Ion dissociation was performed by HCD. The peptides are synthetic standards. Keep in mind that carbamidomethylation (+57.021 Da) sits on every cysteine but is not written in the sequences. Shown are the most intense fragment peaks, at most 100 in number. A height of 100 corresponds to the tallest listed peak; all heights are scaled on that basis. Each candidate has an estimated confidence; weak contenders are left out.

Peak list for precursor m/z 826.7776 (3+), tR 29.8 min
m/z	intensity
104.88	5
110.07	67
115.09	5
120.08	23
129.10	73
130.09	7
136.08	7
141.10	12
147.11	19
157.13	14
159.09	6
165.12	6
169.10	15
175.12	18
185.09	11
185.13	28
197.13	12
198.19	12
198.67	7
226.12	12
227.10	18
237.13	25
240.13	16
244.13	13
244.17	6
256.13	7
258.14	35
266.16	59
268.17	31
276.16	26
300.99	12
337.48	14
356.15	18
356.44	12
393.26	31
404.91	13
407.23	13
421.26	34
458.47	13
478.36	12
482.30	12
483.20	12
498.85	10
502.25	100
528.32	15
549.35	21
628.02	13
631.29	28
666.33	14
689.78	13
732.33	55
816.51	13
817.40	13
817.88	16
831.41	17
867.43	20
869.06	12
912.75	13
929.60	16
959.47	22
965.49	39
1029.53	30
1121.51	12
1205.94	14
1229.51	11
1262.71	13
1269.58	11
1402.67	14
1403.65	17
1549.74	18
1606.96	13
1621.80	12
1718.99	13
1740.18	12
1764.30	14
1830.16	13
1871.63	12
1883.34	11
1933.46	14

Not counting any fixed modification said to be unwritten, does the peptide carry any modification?
Nope.

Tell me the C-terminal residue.
Lysine, written K.

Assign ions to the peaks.
* 110.07 = imm H
* 120.08 = imm F
* 129.10 = y1-H2O
* 130.09 = y1-NH3
* 147.11 = y1
* 157.13 = a2
* 185.13 = b2
* 197.13 = PV internal
* 227.10 = EP internal
* 237.13 = VH internal
* 258.14 = y2-H2O
* 266.16 = HK internal
* 268.17 = PVA internal
* 276.16 = y2
* 356.15 = EPE internal
* 393.26 = a4
* 421.26 = b4
* 502.25 = y4
* 528.32 = PVAIF internal
* 549.35 = b5
* 631.29 = y5
* 732.33 = y6
* 816.51 = b8
* 831.41 = y7
* 867.43 = y15++
* 929.60 = b9
* 959.47 = y8
* 965.49 = y17++
* 1029.53 = y18++
* 1262.71 = b12
* 1402.67 = y12
* 1549.74 = y13

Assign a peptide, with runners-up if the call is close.
LAVHKPVAIFGEEKQVTEPEEK (confidence 0.99)

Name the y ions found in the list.
y1, y2, y4, y5, y6, y7, y8, y12, y13, y15, y17 and y18.

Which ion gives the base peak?
The m/z 502.25 peak is y4, meaning the last 4 residues (PEEK), charge 1+.

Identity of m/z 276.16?
For m/z 276.16, the assignment is y2: the last 2 residues (EK), charge 1+.